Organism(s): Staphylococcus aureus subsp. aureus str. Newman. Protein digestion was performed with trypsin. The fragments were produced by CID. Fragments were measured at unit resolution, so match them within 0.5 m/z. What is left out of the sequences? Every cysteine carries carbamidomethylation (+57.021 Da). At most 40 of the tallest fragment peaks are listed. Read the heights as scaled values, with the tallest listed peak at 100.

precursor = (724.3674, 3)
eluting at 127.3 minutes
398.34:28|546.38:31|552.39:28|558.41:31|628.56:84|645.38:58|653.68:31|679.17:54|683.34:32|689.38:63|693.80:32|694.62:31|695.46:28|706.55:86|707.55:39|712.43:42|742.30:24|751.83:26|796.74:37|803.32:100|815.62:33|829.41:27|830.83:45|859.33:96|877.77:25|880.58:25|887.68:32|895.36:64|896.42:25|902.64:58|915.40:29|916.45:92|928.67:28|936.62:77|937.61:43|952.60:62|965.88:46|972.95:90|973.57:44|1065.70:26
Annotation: y4 (558.41) | y8 (916.45) | y12^2 (693.80) | y15^2 +SDQ (859.33) | y16^2 +G (887.68) | y18^2 +VG (965.88) | b4 (398.34) | b12^2 (628.56) | b13^2 +T (679.17) | b18^2 (928.67) | b15-18^2 or b15-17^2 (742.30) | y14^2 or y7 (815.62)
Peptide matches:
1) IQVGGSDQWGNITSGIELMR[+10.0083] [0.55]
2) none of these [0.45]
Measured neutral mass: 2170.080 Da